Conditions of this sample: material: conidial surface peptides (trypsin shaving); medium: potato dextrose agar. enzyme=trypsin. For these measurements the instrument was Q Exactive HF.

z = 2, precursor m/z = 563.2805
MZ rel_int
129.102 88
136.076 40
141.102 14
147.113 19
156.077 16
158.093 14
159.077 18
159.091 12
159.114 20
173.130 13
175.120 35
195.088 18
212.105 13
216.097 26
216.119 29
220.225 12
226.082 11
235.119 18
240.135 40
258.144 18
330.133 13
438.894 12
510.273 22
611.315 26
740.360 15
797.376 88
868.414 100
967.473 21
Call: ASVAGETYTAR [0.99]
PTMs: none; Formula: C47H76N14O18; Theoretical neutral mass: 1124.5462 Da; Error: +0.2 ppm; Explained intensity: 57%; Protein: Thioredoxin reductase, putative (AFUA_5G03540, Q4WEM5); Residues: 121-131
Peaks accounted for:
ion	m/z
y1	175.120
y4	510.273
y5	611.315
y6	740.360
y7	797.376
y8	868.414
y9	967.473
b2	159.077
b3	258.144
y1-NH3	158.093
b3-H2O	240.135
Y immonium	136.076